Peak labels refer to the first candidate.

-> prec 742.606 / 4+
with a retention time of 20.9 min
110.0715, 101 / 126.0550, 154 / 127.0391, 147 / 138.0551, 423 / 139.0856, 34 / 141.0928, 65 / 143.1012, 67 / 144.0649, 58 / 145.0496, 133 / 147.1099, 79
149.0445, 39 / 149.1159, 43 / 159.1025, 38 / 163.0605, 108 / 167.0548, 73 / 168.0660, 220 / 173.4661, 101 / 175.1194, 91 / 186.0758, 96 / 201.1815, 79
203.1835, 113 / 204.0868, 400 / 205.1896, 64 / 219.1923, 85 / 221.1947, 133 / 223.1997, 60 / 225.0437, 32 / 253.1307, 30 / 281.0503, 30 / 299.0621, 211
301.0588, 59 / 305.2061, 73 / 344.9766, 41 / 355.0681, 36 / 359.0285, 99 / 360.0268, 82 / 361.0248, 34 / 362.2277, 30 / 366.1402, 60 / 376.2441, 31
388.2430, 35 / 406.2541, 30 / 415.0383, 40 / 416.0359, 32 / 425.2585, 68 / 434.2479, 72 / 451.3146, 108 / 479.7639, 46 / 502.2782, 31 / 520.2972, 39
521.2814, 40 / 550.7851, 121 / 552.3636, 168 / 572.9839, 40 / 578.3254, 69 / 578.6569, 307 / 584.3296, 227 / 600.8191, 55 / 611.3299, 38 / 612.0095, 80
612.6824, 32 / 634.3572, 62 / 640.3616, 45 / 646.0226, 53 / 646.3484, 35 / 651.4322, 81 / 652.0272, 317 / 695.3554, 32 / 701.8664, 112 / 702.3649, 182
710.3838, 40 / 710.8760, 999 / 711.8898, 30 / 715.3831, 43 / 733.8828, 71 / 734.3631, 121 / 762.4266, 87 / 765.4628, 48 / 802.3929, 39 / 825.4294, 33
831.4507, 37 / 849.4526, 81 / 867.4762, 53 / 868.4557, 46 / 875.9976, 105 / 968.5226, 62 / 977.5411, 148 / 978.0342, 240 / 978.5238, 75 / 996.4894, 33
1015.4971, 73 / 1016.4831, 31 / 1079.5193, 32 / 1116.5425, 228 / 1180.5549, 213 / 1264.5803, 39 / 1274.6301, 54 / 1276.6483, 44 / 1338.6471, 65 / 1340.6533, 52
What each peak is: 451.3146: y1 | 552.3636: y2 | 651.4322: y3 | 765.4628: y4 | 434.2479: b1 | 521.2814: b2 | 762.4266: b4 | 849.4526: b5 | 550.7851: b7++ | 831.4507: b5-H2O | 968.5226: b6-H2O | 406.2541: a1 | 138.0551: HexNAc fragment | 144.0649: HexNAc fragment | 168.0660: HexNAc-2H2O | 186.0758: HexNAc-H2O | 204.0868: HexNAc | 366.1402: HexHexNAc | 584.3296: Y0+++ | 652.0272: Y1+++ | 875.9976: Y0++ | 977.5411: Y1++ | 110.0715: Imm-H | 978.0342: Y1++ isotope
Proposed sequence: (itraq8)-ESLQSHN(HexNAc2Hex5)VTK(itraq8)
Est. probability: 0.90
Next best: n/a
Intensity explained: 34%; Source protein: Triadin (TRDN, A0A4X1TLS9); Protein positions: 640-649; Taxon: Sus scrofa; Precursor neutral mass: 2966.395 Da; Residues the ladder does not order: L3-Q4

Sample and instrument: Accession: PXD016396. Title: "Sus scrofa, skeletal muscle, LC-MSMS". Species: Sus scrofa domesticus. Sample conditions: run type: fraction series; strain: Duroc x Landrace x Large White crossbred; material: longissimus dorsi skeletal muscle; multiplexed diets: control (1.31% lysine), lysine deficiency (0.83% lysine), lysine rescue, pooled reference; fraction: 10. The proteins underwent trypsin digestion. Measured on Orbitrap Fusion (HCD).